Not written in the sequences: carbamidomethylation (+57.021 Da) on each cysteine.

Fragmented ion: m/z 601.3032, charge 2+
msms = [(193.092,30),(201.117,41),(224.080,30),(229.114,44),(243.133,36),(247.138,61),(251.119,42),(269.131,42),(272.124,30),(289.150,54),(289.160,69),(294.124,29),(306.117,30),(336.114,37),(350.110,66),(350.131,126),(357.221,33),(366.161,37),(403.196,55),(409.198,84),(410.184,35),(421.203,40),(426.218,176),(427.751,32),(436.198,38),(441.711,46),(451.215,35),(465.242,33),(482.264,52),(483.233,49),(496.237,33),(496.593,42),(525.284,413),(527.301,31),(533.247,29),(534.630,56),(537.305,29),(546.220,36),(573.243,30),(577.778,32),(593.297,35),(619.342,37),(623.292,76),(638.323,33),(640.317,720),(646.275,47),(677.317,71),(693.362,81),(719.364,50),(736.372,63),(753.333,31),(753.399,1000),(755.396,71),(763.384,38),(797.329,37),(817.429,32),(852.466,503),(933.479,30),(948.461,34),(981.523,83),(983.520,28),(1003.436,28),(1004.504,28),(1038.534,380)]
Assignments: 289.16: y2, 350.13: b3, 409.20: y3-NH3, 426.22: y3, 465.24: internal IDVH, 525.28: y4, 623.29: y5-NH3, 640.32: y5, 677.32: b6, 736.37: y6-NH3, 753.40: y6, 852.47: y7, 981.52: y8, 1038.53: y9
Sequences that fit:
1. YGEVIDVHNR - 99%
Modifications: none
Calculated monoisotopic mass: 1200.5887 Da
Precursor error: +2.6 ppm
Explained intensity: 66%
Protein's organism: Mus musculus
Observed mass: 1200.592 Da
Residues the ladder does not order: N9-R10

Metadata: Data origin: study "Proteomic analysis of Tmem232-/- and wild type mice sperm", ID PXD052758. The sample under study is from Mus musculus. Recorded for this sample: material: sperm from caudal epididymis; time: 8 weeks old; multiplexed genotypes: Tmem232 knockout and wild type. Protease used: trypsin. Source instrument: timsTOF Pro. Fragments with a clear isotope pattern were recalculated as singly charged ions.